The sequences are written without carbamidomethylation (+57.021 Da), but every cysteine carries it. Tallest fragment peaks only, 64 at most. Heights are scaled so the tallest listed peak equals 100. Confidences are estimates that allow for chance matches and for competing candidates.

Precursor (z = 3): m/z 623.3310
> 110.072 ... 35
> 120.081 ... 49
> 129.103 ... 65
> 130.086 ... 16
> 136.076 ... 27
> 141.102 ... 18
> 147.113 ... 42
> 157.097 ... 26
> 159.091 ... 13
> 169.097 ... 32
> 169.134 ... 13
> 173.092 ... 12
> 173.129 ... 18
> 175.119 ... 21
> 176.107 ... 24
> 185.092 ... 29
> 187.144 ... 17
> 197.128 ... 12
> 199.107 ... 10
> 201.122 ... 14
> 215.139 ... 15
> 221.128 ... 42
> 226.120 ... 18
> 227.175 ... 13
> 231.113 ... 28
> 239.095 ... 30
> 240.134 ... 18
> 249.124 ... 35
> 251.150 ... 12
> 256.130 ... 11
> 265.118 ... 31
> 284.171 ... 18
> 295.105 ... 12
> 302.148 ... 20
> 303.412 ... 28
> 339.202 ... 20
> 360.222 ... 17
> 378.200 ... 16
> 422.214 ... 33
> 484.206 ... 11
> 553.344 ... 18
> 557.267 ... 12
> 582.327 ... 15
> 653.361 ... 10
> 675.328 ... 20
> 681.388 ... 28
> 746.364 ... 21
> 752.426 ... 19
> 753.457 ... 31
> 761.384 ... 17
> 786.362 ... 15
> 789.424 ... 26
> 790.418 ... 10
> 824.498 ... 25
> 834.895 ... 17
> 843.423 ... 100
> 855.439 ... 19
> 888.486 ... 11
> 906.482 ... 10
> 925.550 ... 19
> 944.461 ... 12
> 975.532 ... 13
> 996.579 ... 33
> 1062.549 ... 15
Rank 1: VPAAVTAAAATTPAAEDAAAK, probability 99%
Mods: none | Formula: C80H134N22O29 | Error: +1.3 ppm | Matched intensity: 31% | Cleavages seen: 10 of 20 | Protein: Neuromodulin (GAP43, P17677) | Residues: 170-190 | Organism: Homo sapiens | Observed mass: 1866.971 Da | Order not fixed by the main ion series: V1-P2, V5-A8, A10-T11, A15-D17
Annotation: 129.103 y1-H2O, 130.086 y1-NH3, 147.113 y1, 169.134 a2, 197.128 b2, 201.122 y2-NH3, 240.134 int PAA, 339.202 b4, 360.222 y4, 422.214 y9^2+, 675.328 y7, 681.388 b8, 746.364 y8, 752.426 b9, 843.423 y9, 944.461 y10

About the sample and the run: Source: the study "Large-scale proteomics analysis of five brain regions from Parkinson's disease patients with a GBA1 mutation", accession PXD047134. Sampled organism(s): Homo sapiens. Conditions of this sample: material: brain tissue; clinical group: idiopathic Parkinson's disease. enzyme=trypsin. MS/MS on Q Exactive HF, fragmentation by HCD.